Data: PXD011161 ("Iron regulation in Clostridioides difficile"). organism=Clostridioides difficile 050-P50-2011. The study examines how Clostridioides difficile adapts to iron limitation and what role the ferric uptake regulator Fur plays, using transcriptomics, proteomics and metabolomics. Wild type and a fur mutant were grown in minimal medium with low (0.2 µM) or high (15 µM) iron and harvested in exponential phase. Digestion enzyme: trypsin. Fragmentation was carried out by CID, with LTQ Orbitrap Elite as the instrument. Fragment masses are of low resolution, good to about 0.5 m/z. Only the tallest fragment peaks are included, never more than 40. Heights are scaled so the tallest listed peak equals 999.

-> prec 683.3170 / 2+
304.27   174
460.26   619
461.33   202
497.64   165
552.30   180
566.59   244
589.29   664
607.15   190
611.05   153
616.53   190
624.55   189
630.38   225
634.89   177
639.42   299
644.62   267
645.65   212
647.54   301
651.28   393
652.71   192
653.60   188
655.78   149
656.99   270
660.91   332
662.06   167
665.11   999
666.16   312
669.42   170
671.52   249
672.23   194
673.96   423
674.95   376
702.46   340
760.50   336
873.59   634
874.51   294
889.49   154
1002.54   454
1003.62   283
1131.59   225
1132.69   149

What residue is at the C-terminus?
R, arginine.

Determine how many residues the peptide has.
12 residues in total.

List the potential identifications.
YAEEGNIEGVER [99%]

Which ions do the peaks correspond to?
[(304.27, "y2"), (460.26, "y4"), (589.29, "y5"), (702.46, "y6"), (873.59, "y8"), (1002.54, "y9"), (1131.59, "y10"), (566.59, "y10++"), (889.49, "b8-NH3"), (461.33, "y4 isotope"), (874.51, "y8 isotope"), (1003.62, "y9 isotope"), (1132.69, "y10 isotope")]

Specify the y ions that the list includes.
y2, y4, y5, y6, y8, y9 and y10.

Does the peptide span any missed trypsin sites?
The peptide contains none.

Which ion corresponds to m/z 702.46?
For m/z 702.46, the assignment is y6: the last 6 residues (IEGVER), charge 1+.